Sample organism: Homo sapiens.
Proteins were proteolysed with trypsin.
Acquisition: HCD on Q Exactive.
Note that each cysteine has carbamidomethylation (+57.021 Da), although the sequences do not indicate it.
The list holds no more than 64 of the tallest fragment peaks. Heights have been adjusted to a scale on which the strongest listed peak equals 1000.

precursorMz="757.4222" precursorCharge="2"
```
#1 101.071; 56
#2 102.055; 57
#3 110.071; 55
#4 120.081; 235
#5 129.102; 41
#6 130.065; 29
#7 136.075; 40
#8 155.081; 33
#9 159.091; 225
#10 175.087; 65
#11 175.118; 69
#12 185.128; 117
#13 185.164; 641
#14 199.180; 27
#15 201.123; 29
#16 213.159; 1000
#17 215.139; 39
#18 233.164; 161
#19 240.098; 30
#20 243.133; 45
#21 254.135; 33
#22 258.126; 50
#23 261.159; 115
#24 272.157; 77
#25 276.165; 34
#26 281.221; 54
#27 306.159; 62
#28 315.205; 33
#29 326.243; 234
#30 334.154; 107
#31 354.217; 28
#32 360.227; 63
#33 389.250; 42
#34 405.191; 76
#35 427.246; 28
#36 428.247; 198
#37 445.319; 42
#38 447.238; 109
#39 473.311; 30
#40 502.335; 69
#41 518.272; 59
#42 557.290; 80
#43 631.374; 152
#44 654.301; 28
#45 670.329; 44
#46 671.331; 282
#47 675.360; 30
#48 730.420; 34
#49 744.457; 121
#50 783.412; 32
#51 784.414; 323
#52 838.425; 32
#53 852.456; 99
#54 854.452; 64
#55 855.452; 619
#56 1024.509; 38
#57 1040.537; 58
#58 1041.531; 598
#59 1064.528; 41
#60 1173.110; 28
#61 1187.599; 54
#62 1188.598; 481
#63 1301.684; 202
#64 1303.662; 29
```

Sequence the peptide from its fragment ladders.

Neutral precursor mass: 1512.830 Da, from m/z 757.4222 at charge 2+.

y ladder as read from the C-terminus, with water plus a proton (19.018) as the base:
y1 185.128: +166.110 = R(+10.01)
y2 272.157: +87.029 = S
y 428.247: +156.090 = perhaps R, or G + V (order unknown)
y 557.290: +129.043 = E
y 671.331: +114.041 = N
y 784.414: +113.083 = L/I
y 855.452: +71.038 = A
y 1041.531: +186.079 = W
y 1188.598: +147.067 = F
y 1301.684: +113.086 = L/I
Step from the final y ion to the whole peptide (MH+): 212.15 = perhaps L/I + V (order unknown)

b ions read from the N-terminal end; the starting point is a proton (1.007):
b2 213.159: +212.152 = perhaps L/I + V (order unknown)
b3 326.243: +113.084 = L/I
b4 473.311: +147.068 = F
b6 730.420: +257.109 = perhaps A + W, or E + Q (order unknown)

That gives <gap 212.152>LFWALNE<gap 156.090>SR(+10.01); these steps do not settle the rest. L = Leu or Ile.

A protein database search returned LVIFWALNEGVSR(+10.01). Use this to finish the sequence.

212.152 = LV (calculated 212.152)
156.090 = GV (calculated 156.090)
Peptide mass: 1512.833 Da (calculated).

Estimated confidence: firm
Ions assigned: 185.128 (y1 +R(+10.01)), 272.157 (y2 +S), 428.247 (y4 +GV), 557.290 (y5 +E), 671.331 (y6 +N), 784.414 (y7 +L), 855.452 (y8 +A), 1041.531 (y9 +W), 1188.598 (y10 +F), 1301.684 (y11 +I), 213.159 (b2 +LV), 326.243 (b3 +I), 473.311 (b4 +F), 730.420 (b6 +WA), 654.301 (y6-NH3), 838.425 (y8-NH3), 1024.509 (y9-NH3), 185.164 (a2), 445.319 (a4), 233.164 (int IF-CO), 261.159 (int IF), 306.159 (int FW-CO), 334.154 (int FW), 360.227 (int VIF), 405.191 (int FWA), 447.238 (int IFW), 518.272 (int IFWA), 102.055 (imm(E)), 120.081 (imm(F)), 159.091 (imm(W))